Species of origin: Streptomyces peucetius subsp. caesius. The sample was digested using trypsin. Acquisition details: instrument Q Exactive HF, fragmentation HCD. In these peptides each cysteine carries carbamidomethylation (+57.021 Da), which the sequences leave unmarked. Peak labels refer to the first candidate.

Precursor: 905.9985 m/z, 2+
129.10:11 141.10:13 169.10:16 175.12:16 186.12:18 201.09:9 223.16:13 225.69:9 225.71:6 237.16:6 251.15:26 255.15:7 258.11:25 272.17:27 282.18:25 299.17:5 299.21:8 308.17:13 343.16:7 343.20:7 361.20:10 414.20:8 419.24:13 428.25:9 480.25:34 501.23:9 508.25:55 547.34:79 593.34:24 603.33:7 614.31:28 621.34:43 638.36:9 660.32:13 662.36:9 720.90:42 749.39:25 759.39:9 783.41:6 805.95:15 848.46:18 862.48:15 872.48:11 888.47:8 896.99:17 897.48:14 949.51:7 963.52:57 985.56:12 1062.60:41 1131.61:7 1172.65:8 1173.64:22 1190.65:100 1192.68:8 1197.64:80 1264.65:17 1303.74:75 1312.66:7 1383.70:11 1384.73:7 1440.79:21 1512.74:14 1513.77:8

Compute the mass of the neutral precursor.
The neutral mass is 1809.982 Da, from (m/z − 1.00728) × 2.

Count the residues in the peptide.
16 residues.

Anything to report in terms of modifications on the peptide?
None to report.

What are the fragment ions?
- 175.12: y1+ +R
- 272.17: y2+ +P
- 419.24: y3+ +F
- 547.34: y4+ +K
- 662.36: y5+ +D
- 862.48: y7+ +SI
- 963.52: y8+ +T
- 1062.60: y9+ +V
- 1190.65: y10+ +Q
- 1303.74: y11+ +L
- 1440.79: y12+ +H
- 720.90: y12++
- 805.95: y14++ +GL
- 201.09: b2+ +AE
- 258.11: b3+ +G
- 508.25: b5+ +LH
- 621.34: b6+ +L
- 749.39: b7+ +Q
- 848.46: b8+ +V
- 949.51: b9+ +T
- 1264.65: b12+ +SID
- 255.15: y2-NH3+
- 1172.65: y10-H2O+
- 603.33: b6-H2O+
- 1131.61: b11-H2O+
- 480.25: a5+
- 593.34: a6+
- 896.99: precursor-H2O++
- 897.48: precursor-NH3++
- 223.16: internal-LH-CO
- 251.15: internal-LH
- 308.17: internal-GLH

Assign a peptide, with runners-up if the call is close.
AEGLHLQVTSIDKFPR
How sure: 0.99

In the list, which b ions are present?
b2, b3, b5, b6, b7, b8, b9 and b12.

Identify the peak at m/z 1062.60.
m/z 1062.60 represents y9+, namely the last 9 residues (VTSIDKFPR), charge 1+.

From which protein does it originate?
2,3,4,5-tetrahydropyridine-2,6-dicarboxylate N-succinyltransferase (dapD, A0ABY6I6J4), residues 147 to 162.